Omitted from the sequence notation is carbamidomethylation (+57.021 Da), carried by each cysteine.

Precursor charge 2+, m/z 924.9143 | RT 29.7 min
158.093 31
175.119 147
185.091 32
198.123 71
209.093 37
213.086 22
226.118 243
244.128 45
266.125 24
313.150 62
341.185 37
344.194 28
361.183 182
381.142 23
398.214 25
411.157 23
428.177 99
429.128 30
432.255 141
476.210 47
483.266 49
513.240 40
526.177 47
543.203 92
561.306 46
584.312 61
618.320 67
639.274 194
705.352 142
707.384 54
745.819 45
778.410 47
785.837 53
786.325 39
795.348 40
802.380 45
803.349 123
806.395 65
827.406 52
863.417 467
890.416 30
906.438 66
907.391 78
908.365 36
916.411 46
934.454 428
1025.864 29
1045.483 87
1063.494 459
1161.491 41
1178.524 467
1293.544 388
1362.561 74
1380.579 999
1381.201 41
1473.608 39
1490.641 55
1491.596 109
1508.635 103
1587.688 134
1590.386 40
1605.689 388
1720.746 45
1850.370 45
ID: KDPQSDDEAGTSGEASVR (99%)
Mods: none
Formula: C72H117N23O34
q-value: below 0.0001
Neutral mass: 1847.814 Da
Peaks accounted for: y1 175.119, y4 432.255, y5 561.306, y6 618.320, y7 705.352, y8 806.395, y9 863.417, y10 934.454, y11 1063.494, y12 1178.524, y13 1293.544, y14 1380.579, y15 1508.635, y16 1605.689, y16++ 803.349, y17 1720.746, b2 244.128, b3 341.185, b7 786.325, y1-NH3 158.093, y3-NH3 344.194, y11-H2O 1045.483, y12-NH3 1161.491, y14-H2O 1362.561, y15-H2O 1490.641, y15-NH3 1491.596, y15-H2O++ 745.819, y16-H2O 1587.688, b2-H2O 226.118, p-NH3++ 916.411, internal DP-CO 185.091, internal DP 213.086, internal PQS 313.150, internal DPQS 428.177, internal PQSDD 543.203

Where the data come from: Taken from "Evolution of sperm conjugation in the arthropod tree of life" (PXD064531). Conditions of this sample: organism: Cuerna striata; material: spermatostyles (pooled from several males); extract: SDS-PAGE gel slice, in-gel tryptic digest; fraction: gel slice 3. Digestion: trypsin. Spectra were acquired on Orbitrap Fusion Lumos.